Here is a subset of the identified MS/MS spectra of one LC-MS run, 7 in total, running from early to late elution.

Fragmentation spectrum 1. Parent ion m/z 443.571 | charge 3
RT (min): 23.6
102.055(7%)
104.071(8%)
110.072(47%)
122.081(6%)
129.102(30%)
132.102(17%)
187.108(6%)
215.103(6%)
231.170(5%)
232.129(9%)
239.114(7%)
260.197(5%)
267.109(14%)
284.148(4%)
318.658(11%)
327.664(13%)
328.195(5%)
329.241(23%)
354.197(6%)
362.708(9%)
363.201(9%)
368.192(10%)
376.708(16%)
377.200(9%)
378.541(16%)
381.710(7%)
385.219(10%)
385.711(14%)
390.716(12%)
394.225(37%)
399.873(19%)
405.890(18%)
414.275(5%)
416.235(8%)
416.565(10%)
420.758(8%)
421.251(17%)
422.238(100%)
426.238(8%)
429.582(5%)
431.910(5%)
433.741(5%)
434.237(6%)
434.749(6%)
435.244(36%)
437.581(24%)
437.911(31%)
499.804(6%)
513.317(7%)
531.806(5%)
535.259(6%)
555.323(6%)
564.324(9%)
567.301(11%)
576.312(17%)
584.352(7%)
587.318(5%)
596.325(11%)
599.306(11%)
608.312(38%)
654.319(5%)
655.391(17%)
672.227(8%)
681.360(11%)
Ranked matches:
1. HEM[Oxidation]EEIRKKL - almost certain
Peak labels:
y1: 132.102
y2: 260.197
y5 2+: 329.241
y8 2+: 531.806
y9 2+: 596.325
b2: 267.109
b5: 672.227
b8 2+: 535.259
b9 2+: 599.306
y8-CH4SO 2+: 499.804
y9-CH4SO 2+: 564.324
y9-H2O 2+: 587.318
a2: 239.114
prec-CH4SO 3+: 422.238
E immonium: 102.055
H immonium: 110.072

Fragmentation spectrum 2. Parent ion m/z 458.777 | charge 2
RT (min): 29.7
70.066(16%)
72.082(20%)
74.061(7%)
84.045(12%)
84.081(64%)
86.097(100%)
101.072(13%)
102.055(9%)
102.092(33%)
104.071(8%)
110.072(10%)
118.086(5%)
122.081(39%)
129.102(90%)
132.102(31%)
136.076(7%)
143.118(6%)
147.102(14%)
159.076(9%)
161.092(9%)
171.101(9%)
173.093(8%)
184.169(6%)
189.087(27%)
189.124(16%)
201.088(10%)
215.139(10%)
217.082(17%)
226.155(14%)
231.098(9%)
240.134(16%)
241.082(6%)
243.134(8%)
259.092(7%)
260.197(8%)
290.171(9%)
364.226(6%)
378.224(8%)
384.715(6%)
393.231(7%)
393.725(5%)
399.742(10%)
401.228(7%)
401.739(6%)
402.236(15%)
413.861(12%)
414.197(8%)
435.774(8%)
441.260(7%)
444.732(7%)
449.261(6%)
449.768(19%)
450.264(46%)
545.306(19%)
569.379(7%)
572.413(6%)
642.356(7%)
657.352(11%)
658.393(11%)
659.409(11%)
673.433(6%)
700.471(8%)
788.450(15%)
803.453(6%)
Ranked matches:
1. KEKIQTGL - almost certain
Peak labels:
y1: 132.102
y2: 189.124
y3: 290.171
y6: 659.409
y7: 788.450
b7 2+: 393.231
b2-H2O: 240.134
b7-NH3 2+: 384.715
prec-H2O 2+: 449.768
prec-NH3 2+: 450.264
T immonium: 74.061
E-H2O immonium: 84.045
K-NH3 immonium: 84.081
L/I immonium: 86.097
Q immonium: 101.072
E immonium: 102.055

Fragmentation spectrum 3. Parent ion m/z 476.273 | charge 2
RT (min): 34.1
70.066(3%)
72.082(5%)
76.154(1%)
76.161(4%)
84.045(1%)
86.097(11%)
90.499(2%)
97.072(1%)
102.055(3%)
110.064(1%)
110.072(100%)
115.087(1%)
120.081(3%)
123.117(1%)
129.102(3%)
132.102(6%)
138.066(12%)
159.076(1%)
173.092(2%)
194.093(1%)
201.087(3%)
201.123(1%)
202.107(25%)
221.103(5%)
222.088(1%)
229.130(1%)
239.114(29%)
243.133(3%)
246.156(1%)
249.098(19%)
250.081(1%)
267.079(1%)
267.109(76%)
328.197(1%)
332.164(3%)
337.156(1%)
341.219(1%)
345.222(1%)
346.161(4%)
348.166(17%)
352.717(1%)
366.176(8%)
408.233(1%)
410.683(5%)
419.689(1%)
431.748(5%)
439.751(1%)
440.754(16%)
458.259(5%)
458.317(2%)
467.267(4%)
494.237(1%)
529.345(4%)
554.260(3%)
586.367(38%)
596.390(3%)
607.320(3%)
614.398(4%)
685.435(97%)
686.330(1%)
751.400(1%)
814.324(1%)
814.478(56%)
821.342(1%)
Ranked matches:
1. HEVGALVRA - almost certain
Peak labels:
y2: 246.156
y3: 345.222
y5: 529.345
y6: 586.367
y7: 685.435
y8: 814.478
b2: 267.109
b3: 366.176
b5: 494.237
b6: 607.320
b8 2+: 431.748
y2-NH3: 229.130
y3-NH3: 328.197
b2-H2O: 249.098
b3-H2O: 348.166
a2: 239.114
prec-H2O 2+: 467.267
int(VGAL): 341.219
V immonium: 72.082
E-H2O immonium: 84.045
L/I immonium: 86.097
E immonium: 102.055
H immonium: 110.072

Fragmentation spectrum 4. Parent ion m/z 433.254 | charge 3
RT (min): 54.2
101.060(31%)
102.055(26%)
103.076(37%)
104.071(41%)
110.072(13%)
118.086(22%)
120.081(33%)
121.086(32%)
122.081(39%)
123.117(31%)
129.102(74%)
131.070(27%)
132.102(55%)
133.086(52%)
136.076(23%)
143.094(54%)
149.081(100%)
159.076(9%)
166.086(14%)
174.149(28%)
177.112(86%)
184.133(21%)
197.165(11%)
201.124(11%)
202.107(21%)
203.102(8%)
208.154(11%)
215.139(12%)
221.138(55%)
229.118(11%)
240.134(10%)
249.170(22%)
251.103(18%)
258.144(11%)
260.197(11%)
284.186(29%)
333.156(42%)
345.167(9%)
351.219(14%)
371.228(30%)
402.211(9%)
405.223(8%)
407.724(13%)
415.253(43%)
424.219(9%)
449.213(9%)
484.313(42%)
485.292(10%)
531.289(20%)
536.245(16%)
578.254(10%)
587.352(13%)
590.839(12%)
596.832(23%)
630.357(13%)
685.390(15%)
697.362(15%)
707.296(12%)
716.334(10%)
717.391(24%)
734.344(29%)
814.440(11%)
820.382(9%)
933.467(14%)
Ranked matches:
1. KELLPSVRQEV - almost certain
Peak labels:
y1: 118.086
y4: 531.289
y5: 630.357
y6: 717.391
y7: 814.440
y7 2+: 407.724
b2: 258.144
b3: 371.228
b4: 484.313
b10 2+: 590.839
y2-H2O: 229.118
b2-H2O: 240.134
b3-H2O 2+: 177.112
E immonium: 102.055

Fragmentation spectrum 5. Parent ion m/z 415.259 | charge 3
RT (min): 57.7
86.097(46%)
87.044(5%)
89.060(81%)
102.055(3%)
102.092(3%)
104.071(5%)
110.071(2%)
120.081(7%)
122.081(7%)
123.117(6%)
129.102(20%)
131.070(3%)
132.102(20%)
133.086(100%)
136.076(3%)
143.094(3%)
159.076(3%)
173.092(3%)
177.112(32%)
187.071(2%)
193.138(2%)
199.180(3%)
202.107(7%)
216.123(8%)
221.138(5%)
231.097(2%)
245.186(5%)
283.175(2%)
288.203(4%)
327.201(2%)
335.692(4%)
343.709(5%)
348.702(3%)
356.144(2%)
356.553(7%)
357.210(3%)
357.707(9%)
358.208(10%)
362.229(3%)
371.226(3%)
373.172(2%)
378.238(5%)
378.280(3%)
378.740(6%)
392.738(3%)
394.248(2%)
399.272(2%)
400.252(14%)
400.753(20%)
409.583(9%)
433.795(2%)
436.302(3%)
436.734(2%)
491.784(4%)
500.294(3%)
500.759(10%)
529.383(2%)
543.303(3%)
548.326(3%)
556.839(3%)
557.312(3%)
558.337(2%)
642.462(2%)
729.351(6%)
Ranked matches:
1. KEDSGKIKLLL - highly likely
Peak labels:
y1: 132.102
y2: 245.186
y8 2+: 436.302
y10 2+: 558.337
b3: 373.172
b9 2+: 500.294
b10 2+: 556.839
b3-NH3: 356.144
b9-NH3 2+: 491.784
b10-NH3 2+: 548.326
prec-NH3 3+: 409.583
L/I immonium: 86.097
E immonium: 102.055

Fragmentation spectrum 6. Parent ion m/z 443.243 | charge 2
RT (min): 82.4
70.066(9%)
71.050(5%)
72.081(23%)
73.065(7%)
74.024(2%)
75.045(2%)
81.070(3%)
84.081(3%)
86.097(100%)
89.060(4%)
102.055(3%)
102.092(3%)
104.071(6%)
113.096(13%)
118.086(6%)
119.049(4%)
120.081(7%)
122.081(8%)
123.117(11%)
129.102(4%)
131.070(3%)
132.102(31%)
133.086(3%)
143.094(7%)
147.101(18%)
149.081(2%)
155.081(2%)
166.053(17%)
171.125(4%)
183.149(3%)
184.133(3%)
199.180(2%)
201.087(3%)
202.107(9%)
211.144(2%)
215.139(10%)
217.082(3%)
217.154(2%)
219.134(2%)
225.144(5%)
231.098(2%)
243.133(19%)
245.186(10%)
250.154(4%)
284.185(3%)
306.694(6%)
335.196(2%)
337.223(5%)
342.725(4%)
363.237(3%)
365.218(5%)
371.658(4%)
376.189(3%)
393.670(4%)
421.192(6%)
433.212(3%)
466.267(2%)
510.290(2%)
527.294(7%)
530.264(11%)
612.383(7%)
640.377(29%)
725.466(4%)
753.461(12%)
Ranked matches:
1. LELPGPLM[Oxidation] - almost certain
Peak labels:
y1: 166.053
y3: 376.189
y4: 433.212
y5: 530.264
b2: 243.133
b5: 510.290
y5-CH4SO: 466.267
a2: 215.139
int(LPGP): 365.218
P immonium: 70.066
L/I immonium: 86.097
E immonium: 102.055

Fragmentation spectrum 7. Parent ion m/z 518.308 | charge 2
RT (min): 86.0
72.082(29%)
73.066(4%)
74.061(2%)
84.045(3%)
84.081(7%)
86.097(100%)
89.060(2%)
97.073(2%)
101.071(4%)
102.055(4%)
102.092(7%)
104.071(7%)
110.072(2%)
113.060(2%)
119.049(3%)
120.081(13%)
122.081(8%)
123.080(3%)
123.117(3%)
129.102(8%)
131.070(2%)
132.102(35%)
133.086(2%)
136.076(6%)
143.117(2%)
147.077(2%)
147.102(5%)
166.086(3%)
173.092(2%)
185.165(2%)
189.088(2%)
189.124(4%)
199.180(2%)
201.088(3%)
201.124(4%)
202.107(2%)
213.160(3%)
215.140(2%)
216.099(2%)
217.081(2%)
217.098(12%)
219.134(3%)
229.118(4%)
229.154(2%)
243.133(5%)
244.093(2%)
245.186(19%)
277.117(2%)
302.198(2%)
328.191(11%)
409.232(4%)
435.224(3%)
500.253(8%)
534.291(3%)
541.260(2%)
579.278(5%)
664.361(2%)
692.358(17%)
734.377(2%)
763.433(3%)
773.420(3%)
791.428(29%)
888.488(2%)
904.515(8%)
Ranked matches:
1. KETGYLVLI - highly likely
Peak labels:
y1: 132.102
y2: 245.186
b5: 579.278
b6: 692.358
b7: 791.428
b8: 904.515
b7-H2O: 773.420
a7: 763.433
int(LV-CO): 185.165
int(LV): 213.160
int(TGYL): 435.224
V immonium: 72.082
T immonium: 74.061
E-H2O immonium: 84.045
K-NH3 immonium: 84.081
L/I immonium: 86.097
E immonium: 102.055
Y immonium: 136.076

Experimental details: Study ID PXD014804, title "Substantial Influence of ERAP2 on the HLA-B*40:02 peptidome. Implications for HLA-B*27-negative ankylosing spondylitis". Species: Homo sapiens. The sample: strain: HMy2.C1R transfected with HLA-B*40:02; material: B lymphoblastoid cells; extract: HLA class I-bound peptides (W6/32 immunoaffinity, acid elution). There was no protease digestion in this experiment. Peptides were fragmented with HCD and the spectra were recorded on Q Exactive.